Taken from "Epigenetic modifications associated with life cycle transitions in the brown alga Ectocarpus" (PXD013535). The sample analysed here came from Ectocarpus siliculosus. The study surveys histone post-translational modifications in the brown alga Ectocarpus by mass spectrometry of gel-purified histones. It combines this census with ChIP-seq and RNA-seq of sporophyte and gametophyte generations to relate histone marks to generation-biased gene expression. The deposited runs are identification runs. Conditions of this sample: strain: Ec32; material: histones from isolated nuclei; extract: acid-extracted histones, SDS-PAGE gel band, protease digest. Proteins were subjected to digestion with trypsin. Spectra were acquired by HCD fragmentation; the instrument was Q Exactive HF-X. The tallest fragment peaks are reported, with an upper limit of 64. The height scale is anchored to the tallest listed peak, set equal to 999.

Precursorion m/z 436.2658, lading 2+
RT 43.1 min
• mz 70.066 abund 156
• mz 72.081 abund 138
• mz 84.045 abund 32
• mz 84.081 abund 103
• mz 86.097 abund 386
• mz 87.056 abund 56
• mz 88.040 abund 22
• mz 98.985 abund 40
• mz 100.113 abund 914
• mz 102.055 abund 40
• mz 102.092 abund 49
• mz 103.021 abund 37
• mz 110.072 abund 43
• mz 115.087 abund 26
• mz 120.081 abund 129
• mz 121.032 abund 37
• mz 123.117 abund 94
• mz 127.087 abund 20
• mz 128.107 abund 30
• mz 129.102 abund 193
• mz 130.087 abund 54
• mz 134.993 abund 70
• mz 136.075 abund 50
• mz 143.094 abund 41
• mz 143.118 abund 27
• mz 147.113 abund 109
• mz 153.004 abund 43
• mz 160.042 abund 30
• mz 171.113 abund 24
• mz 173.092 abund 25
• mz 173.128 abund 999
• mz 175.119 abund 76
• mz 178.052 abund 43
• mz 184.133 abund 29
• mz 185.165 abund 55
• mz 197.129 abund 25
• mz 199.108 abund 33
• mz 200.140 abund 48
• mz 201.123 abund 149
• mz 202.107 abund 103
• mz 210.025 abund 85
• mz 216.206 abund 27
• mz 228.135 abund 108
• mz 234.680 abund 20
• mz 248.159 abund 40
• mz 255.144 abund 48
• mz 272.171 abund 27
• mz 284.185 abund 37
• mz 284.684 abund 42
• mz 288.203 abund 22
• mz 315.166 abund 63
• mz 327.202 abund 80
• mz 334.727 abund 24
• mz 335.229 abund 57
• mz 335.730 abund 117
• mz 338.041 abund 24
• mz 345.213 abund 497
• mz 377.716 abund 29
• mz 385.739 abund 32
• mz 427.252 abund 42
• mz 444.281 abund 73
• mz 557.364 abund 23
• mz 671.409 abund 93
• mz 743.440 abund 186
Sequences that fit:
1. SINLVPTK [confident, 98%]
Modifications: none | Chemical formula: C39H70N10O12 | Calculated mass: 870.5175 Da | Matched intensity: 54% | Precursor neutral mass: 870.517 Da
Fragment assignments: {"147.113": "y1", "248.159": "y2", "345.213": "y3", "444.281": "y4", "557.364": "y5", "671.409": "y6", "201.123": "b2", "315.166": "b3", "129.102": "y1-18", "130.087": "y1-17", "327.202": "y3-18", "173.128": "a2", "171.113": "internal PT-28", "197.129": "internal VP", "199.108": "internal PT", "200.140": "internal IN-28", "228.135": "internal IN", "70.066": "imm(P)", "72.081": "imm(V)", "84.081": "imm(K-17)", "86.097": "imm(L/I)", "87.056": "imm(N)"}